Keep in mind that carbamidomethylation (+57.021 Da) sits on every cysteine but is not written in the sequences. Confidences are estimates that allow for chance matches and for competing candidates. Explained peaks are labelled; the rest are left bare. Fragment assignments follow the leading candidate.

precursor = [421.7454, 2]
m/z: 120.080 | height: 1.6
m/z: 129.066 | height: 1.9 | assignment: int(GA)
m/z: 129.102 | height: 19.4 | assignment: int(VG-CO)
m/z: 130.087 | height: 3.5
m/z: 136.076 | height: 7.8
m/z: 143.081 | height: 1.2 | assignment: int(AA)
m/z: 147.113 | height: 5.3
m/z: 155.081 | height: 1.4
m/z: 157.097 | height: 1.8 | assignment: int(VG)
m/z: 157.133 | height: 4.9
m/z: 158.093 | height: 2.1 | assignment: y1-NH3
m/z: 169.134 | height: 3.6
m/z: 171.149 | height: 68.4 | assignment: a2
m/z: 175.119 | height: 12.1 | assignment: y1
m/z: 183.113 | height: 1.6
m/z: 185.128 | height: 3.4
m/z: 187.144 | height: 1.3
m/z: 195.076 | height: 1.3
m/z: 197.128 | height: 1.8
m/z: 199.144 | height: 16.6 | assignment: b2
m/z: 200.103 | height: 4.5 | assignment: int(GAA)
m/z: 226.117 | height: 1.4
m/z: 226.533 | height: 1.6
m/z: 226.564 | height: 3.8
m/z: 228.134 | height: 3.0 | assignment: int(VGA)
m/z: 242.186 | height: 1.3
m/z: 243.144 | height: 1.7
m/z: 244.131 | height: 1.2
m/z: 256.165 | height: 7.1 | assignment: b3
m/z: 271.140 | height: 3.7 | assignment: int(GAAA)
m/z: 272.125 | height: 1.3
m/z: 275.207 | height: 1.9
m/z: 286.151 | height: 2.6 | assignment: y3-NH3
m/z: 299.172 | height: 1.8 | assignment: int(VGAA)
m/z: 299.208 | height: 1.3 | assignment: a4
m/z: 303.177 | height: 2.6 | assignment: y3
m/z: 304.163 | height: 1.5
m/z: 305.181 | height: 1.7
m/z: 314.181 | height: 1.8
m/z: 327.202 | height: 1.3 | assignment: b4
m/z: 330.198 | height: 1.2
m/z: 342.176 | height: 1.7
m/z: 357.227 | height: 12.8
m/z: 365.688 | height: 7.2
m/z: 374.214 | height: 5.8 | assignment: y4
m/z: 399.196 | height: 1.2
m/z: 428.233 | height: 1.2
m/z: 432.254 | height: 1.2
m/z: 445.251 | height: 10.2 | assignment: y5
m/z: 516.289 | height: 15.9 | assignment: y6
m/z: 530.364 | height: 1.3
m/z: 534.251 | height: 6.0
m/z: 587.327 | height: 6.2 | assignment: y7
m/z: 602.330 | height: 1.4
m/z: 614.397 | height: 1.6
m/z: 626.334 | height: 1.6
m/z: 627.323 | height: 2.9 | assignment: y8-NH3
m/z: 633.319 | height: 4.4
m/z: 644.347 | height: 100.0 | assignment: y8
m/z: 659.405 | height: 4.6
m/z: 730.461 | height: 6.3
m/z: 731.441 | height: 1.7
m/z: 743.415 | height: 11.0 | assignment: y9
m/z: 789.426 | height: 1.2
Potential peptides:
* VVGAAAAGAR - very strong
Modifications: none
Molecular formula: C35H63N13O11
Monoisotopic mass: 841.4770 Da
Precursor mass error: -0.9 ppm
Explained intensity: 73%
Bonds covered: 8 of 9
Organism: Fervidobacterium pennivorans
Specificity: one end was not made by the enzyme

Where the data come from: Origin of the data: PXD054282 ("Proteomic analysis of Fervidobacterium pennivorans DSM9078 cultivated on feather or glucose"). In terms of species, the sample is from Fervidobacterium pennivorans DSM 9078. Conditions of this sample: strain: DSM 9078; genome: CP003260. The peptides come from proteins digested with trypsin. Acquired on Orbitrap Exploris 480.